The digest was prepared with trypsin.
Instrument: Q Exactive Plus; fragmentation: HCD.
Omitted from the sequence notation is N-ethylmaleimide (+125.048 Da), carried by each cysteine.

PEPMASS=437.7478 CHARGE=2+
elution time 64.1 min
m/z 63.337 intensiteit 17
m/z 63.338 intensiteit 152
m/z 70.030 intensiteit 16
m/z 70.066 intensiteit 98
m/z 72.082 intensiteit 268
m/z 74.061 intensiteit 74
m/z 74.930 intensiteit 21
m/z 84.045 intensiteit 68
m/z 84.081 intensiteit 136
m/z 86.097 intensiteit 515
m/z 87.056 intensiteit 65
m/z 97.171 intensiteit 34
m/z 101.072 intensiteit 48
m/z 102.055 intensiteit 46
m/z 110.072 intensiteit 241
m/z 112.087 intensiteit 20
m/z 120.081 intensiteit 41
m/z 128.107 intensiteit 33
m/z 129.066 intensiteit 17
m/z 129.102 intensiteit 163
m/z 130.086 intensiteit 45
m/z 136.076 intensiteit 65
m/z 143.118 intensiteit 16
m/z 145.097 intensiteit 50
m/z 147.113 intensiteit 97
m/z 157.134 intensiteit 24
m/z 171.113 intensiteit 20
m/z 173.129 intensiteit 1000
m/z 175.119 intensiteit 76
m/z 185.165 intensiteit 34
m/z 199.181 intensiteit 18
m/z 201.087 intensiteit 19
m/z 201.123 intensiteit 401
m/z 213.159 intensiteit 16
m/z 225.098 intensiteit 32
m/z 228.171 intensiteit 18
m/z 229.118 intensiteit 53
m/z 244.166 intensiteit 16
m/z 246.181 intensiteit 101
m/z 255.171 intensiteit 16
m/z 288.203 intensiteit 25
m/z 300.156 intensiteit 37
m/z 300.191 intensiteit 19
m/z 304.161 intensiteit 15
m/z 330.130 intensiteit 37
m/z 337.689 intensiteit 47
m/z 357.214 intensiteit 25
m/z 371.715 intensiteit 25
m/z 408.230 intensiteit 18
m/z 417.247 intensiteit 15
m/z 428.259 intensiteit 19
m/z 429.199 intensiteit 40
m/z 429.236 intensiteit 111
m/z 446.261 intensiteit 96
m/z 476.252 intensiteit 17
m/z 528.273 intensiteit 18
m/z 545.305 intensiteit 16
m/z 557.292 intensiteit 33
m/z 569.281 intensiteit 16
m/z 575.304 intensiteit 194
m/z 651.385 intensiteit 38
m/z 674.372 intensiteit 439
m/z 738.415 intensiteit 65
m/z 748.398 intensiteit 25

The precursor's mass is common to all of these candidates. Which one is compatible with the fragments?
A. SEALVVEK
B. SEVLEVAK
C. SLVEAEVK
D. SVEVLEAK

C, i.e. SLVEAEVK.

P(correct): 99%
Ion assignments:
72.082  immonium V
84.045  immonium E-H2O
84.081  immonium K-NH3
86.097  immonium L/I
102.055  immonium E
129.102  y1-H2O
130.086  y1-NH3
147.113  y1
173.129  a2
185.165  LV-CO internal
201.087  EA internal
201.123  b2
213.159  LV internal
228.171  y2-H2O
229.118  VE internal
246.181  y2
300.156  VEA internal
300.191  b3
330.130  EAE internal
337.689  y6++
357.214  y3-H2O
429.199  VEAE internal
429.236  b4
446.261  y4
557.292  y5-H2O
575.304  y5
674.372  y6